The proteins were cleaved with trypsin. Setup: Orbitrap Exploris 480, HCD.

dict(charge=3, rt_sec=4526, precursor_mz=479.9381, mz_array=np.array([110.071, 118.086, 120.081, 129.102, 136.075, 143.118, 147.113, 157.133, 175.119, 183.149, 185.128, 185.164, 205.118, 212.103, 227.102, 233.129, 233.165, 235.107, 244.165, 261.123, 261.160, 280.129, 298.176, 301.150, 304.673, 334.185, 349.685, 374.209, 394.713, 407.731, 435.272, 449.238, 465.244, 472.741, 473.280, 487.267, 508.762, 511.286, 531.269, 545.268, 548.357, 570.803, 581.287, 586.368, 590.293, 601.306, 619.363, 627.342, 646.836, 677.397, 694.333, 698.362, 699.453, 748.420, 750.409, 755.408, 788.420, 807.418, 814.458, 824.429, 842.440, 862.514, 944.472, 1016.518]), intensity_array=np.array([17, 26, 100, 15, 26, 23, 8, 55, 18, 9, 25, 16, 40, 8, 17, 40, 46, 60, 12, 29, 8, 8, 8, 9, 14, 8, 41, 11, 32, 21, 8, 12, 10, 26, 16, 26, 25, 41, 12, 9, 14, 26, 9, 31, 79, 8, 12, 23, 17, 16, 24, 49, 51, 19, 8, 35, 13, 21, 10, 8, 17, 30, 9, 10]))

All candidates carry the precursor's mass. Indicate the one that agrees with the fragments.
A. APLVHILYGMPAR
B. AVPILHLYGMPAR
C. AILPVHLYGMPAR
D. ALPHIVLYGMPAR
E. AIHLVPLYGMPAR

AILPVHLYGMPAR (C).

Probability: 99%
Peaks accounted for: imm. H at 110.071, imm. Y at 136.075, a2 at 157.133, y1 at 175.119, b2 at 185.128, y8(2+) at 472.741, y5 at 531.269, y10(2+) at 570.803, y11(2+) at 627.342, y6 at 694.333, y7 at 807.418, y8 at 944.472
Probably co-isolated: KGDPLPFSV/2 at m/z 480.26, with y1 at 118.086, y2 at 205.118, b3 at 301.150, y4 at 449.238, b5 at 511.286, b7 at 755.408, b8 at 842.440